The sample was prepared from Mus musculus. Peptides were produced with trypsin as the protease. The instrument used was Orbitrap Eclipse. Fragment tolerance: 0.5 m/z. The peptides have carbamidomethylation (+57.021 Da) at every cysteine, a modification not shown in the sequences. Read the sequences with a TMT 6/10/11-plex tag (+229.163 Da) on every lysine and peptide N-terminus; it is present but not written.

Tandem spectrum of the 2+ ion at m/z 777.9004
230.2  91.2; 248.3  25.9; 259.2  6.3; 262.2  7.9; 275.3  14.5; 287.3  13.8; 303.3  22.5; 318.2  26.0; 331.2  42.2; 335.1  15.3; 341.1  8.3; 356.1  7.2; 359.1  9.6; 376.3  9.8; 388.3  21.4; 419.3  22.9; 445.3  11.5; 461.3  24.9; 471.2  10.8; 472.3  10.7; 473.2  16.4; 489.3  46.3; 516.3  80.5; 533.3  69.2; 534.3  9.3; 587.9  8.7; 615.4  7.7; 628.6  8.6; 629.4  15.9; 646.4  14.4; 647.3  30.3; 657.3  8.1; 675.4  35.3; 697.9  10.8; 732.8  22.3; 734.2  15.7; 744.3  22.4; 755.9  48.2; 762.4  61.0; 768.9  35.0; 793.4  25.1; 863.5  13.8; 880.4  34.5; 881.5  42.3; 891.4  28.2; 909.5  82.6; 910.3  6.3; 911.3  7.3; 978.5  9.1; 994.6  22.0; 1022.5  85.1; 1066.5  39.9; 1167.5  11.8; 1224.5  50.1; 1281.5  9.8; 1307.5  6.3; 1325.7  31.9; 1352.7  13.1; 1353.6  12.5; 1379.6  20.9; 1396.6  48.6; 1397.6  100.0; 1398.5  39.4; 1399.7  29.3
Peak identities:
m/z 335.1: y2
m/z 533.3: y4
m/z 646.4: y5
m/z 793.4: y6
m/z 880.4: y7
m/z 1066.5: y8
m/z 1167.5: y9
m/z 1224.5: y10
m/z 331.2: b1
m/z 388.3: b2
m/z 489.3: b3
m/z 675.4: b4
m/z 762.4: b5
m/z 909.5: b6
m/z 1022.5: b7
m/z 471.2: b3-H2O
m/z 657.3: b4-H2O
m/z 744.3: b5-H2O
m/z 891.4: b6-H2O
m/z 303.3: a1
m/z 461.3: a3
m/z 647.3: a4
m/z 1352.7: a10
m/z 768.9: p-H2O++
m/z 534.3: y4 isotope
m/z 910.3: b6 isotope
Peptide: TGTWSFLPTCR, high, 99%
PTMs: only the fixed ones
Calculated mass: 1553.7863 Da
Explained intensity: 49%
Cleavages seen: 8 of 10
Precursor neutral mass: 1553.786 Da
Order not fixed by the main ion series: P8-T9, C10-R11